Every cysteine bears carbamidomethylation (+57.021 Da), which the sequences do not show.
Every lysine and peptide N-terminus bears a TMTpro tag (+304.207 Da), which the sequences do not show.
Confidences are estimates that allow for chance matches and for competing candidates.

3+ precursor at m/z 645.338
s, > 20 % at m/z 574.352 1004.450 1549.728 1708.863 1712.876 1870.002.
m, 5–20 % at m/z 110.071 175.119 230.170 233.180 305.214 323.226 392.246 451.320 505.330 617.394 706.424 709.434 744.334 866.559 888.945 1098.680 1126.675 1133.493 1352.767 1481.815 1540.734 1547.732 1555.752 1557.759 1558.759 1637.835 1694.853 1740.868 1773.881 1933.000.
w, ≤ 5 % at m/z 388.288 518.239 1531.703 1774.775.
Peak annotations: y1 +R at 175.119, b2 +KE at 866.559, b4 +PY at 1126.675, b6 +PE at 1352.767, b7 +E at 1481.815, y4-CH4SO at 518.239, y6-CH4SO at 744.334, y8-CH4SO at 1004.450, y9-CH4SO at 1133.493, a4 at 1098.680, tag ion at 305.214
Top hit: KEPYPEEM(ox)MR, probability 45% or KEPYPEEMM(ox)R, probability 40%
Source protein: Tight junction protein ZO-1 (Tjp1, A0A0G2K2P5) | Organism: Rattus norvegicus | Neutral mass: 1932.992 Da

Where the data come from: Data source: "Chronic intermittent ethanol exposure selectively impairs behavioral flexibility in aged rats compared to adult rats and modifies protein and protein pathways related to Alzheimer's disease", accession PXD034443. Origin (species): Rattus norvegicus. Peptides were produced with trypsin as the protease. Which instrument? Q Exactive HF.